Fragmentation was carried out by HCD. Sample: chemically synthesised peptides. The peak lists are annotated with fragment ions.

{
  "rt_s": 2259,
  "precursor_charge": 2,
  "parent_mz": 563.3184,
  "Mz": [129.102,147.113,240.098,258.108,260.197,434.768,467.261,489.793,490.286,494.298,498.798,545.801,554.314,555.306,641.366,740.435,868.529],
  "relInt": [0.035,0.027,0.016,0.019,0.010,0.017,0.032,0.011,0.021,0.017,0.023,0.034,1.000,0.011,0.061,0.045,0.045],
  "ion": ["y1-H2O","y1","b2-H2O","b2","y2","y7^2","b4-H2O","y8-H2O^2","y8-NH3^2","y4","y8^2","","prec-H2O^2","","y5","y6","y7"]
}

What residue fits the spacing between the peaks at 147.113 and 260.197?
The step is 113.084; leucine or isoleucine (L/I) has residue mass 113.084 and matches it.

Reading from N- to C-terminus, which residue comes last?
Lysine (K).

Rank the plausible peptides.
EQKVFSFLK
Conf.: very high, 99%
Runners-up: none

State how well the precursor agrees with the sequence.
Theoretical m/z 563.3188; mass error -0.7 ppm.

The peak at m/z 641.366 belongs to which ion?
The peak at m/z 641.366 is y5: the last 5 residues (FSFLK), charge 1+.

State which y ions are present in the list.
y1, y2, y4, y5, y6, y7 and y8.

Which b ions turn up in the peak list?
b2.